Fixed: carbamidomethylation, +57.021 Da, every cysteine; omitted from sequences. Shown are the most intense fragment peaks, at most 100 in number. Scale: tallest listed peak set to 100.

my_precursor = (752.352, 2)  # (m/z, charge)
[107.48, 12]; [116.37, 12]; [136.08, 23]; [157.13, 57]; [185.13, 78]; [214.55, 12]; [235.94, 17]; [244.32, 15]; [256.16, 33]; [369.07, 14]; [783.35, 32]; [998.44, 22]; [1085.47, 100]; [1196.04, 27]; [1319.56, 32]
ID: AIAYSSQGDYTEAK 0.90
Modifications: none
Explained intensity: 77%
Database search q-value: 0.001
Species: Paramecium tetraurelia
Precursor neutral mass: 1502.689 Da
Residues whose order the peaks leave open: A1-I2, S6-Q7, G8-K14
What each peak is: 136.08 [imm(Y)], 157.13 [a2], 185.13 [b2], 256.16 [b3], 783.35 [y7], 998.44 [y9], 1085.47 [y10], 1319.56 [y12]

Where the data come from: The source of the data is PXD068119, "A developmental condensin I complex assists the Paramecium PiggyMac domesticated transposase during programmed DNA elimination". Species of origin: Paramecium tetraurelia. Digestion: trypsin. Acquired on timsTOF Pro 2.